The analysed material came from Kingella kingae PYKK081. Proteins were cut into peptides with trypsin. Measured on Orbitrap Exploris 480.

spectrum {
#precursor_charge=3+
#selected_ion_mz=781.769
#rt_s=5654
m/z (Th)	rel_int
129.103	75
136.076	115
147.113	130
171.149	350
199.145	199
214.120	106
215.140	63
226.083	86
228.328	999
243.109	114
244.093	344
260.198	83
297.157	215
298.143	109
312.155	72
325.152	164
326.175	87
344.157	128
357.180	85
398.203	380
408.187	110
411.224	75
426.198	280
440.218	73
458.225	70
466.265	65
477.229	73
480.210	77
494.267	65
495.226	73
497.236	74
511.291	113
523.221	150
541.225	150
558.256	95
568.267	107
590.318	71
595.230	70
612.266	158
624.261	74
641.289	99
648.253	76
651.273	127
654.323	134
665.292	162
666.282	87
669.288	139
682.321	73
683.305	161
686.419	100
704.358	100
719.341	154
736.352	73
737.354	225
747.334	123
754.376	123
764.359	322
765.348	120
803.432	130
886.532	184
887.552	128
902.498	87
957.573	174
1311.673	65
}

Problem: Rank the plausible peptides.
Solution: VVYDLVNVIQNEASLNQALIK
P(correct): 0.99

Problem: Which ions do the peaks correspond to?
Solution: y1 147.113; y2 260.198; y6 686.419; y8 886.532; y9 957.573; b2 199.145; b4 477.229; b5 590.318; b7 803.432; b8 902.498; y1-H2O 129.103; y12-NH3 1311.673; a2 171.149; imm(Y) 136.076

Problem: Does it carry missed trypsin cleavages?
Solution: No missed cleavages.

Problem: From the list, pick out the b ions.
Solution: b2, b4, b5, b7 and b8.

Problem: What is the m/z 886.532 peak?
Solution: The ion observed at m/z 886.532 is y8. It represents the last 8 residues (SLNQALIK), charge 1+.

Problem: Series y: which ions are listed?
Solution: y1, y2, y6, y8 and y9.